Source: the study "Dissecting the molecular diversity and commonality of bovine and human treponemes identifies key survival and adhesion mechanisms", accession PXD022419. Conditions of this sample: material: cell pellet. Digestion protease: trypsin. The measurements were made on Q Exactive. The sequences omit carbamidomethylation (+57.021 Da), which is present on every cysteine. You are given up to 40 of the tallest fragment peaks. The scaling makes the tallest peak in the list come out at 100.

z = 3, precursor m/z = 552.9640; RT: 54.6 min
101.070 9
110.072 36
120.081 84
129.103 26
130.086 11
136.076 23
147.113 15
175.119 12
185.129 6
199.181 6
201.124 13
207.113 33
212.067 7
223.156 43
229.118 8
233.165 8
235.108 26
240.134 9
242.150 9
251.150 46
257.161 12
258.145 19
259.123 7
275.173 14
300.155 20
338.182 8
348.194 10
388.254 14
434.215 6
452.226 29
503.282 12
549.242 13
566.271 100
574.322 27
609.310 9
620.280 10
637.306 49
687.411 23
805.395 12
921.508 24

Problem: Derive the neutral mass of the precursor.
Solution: 1655.870 Da; that is (m/z − 1.00728) times 3.

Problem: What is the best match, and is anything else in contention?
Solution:
1) HISNNAVSFLADLQK [0.99]

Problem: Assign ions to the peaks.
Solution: [(101.070, "imm. Q"), (110.072, "imm. H"), (120.081, "imm. F"), (129.103, "y1-18"), (130.086, "y1-17"), (147.113, "y1"), (185.129, "int(LA)"), (201.124, "int(IS)"), (207.113, "int(SF-28)"), (223.156, "a2"), (229.118, "int(DL)"), (235.108, "int(SF)"), (242.150, "int(LQ)"), (251.150, "b2"), (257.161, "y2-18"), (258.145, "y2-17"), (275.173, "y2"), (300.155, "int(LAD)"), (338.182, "b3"), (348.194, "int(SFL)"), (388.254, "y3"), (434.215, "b4-18"), (452.226, "b4"), (503.282, "y4"), (549.242, "b5-17"), (566.271, "b5"), (574.322, "y5"), (609.310, "a6"), (620.280, "b6-17"), (637.306, "b6"), (687.411, "y6"), (805.395, "b8-18"), (921.508, "y8")]

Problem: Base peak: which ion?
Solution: The peak at m/z 566.271 is the ion b5, which here means the first 5 residues (HISNN), charge 1+.